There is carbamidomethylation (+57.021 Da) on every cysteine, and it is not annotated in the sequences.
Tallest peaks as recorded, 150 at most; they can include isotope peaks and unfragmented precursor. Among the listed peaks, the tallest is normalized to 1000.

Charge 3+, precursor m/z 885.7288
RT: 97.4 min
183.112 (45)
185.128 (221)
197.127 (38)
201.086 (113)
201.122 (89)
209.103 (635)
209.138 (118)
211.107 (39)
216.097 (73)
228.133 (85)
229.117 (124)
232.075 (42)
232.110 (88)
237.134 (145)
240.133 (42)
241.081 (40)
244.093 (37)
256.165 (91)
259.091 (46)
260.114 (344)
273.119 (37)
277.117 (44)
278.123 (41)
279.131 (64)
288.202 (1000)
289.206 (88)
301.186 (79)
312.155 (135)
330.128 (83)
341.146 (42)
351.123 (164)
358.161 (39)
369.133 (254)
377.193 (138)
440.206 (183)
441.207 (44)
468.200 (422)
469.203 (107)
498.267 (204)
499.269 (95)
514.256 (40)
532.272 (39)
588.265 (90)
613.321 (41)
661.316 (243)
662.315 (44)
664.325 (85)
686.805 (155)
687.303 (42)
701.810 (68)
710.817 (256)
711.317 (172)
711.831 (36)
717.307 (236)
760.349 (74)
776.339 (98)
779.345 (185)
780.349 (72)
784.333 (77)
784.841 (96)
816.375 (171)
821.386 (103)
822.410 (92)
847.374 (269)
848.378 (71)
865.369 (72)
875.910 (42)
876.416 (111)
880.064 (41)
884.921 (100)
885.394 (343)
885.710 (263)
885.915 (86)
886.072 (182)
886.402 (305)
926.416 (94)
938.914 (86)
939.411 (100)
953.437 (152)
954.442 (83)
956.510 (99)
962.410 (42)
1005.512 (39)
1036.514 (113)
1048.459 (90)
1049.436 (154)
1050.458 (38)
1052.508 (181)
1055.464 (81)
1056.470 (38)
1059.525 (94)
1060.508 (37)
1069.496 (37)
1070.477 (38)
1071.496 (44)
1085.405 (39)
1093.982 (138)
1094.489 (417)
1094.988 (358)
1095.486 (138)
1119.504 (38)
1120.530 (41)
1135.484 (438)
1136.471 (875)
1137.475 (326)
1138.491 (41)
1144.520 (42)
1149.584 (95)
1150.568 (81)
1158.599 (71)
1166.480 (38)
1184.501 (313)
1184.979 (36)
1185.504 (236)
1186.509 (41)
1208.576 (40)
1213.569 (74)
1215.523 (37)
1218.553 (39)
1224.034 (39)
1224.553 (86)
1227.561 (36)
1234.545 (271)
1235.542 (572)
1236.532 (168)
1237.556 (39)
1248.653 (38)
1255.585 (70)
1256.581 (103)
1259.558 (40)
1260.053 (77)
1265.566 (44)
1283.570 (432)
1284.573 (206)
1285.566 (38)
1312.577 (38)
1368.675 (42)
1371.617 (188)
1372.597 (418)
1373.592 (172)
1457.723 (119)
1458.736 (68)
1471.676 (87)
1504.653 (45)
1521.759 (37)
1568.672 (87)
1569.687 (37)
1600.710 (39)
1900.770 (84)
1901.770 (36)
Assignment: HACVPVDFEEVHVSSN[+0.9840]ADEEDIR
Posterior probability: 99%
Mods: deamidation on N16
Theoretical neutral mass: 2654.1555 Da
Mass error: +3.4 ppm
Bond coverage: 19 of 22
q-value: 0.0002
From protein: Isocitrate dehydrogenase [NAD] subunit gamma 1, mitochondrial (Idh3g, P70404)
Species: Mus musculus
Matched peaks: 197.127 internal VP | 201.122 internal EV-CO | 209.103 b2+ | 209.138 internal VH-CO | 211.107 internal EV-H2O | 229.117 internal EV | 232.075 internal AC | 237.134 internal VH | 241.081 internal EE-H2O | 259.091 internal EE | 277.117 internal FE | 288.202 y2+ | 289.206 y2+ M+1 | 312.155 internal PVD | 351.123 b3-H2O+ | 358.161 internal EEV | 369.133 b3+ | 440.206 a4+ | 441.207 a4+ M+1 | 468.200 b4+ | 469.203 b4+ M+1 | 514.256 y4-H2O+ | 532.272 y4+ | 588.265 internal PVDFE | 661.316 y5+ | 662.315 y5+ M+1 | 664.325 b6+ | 686.805 y12++ | 687.303 y12++ M+1 | 701.810 b12-H2O++ | 710.817 b12++ | 711.317 b12++ M+1 | 717.307 internal PVDFEE | 760.349 b13++ | 776.339 y6+ | 779.345 b7+ | 780.349 b7+ M+1 | 847.374 y7+ | 848.378 y7+ M+1 | 865.369 y15++ | 880.064 precursor-NH3+++ | 926.416 b8+ | 938.914 y16++ | 939.411 y16++ M+1 | 962.410 y8+ | 1049.436 y9+ | 1055.464 b9+ | 1056.470 b9+ M+1 | 1094.489 y19++ | 1094.988 y19++ M+1 | 1095.486 y19++ M+2 | 1136.471 y10+ | 1137.475 y10+ M+1 | 1166.480 b10-H2O+ | 1184.501 b10+ | 1185.504 b10+ M+1 | 1186.509 b10+ M+2 | 1215.523 y21-NH3++ | 1224.034 y21++ | 1235.542 y11+ | 1259.558 y22++ | 1260.053 y22++ M+1 | 1265.566 b11-H2O+ | 1283.570 b11+ | 1284.573 b11+ M+1 | 1285.566 b11+ M+2 | 1372.597 y12+ | 1373.592 y12+ M+1 | 1471.676 y13+ | 1600.710 y14+

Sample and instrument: Sample organism: Mus musculus. Sample conditions: genotype: wild type. Digestion protease: trypsin. Tandem mass spectra were obtained on Q Exactive Plus by means of HCD fragmentation.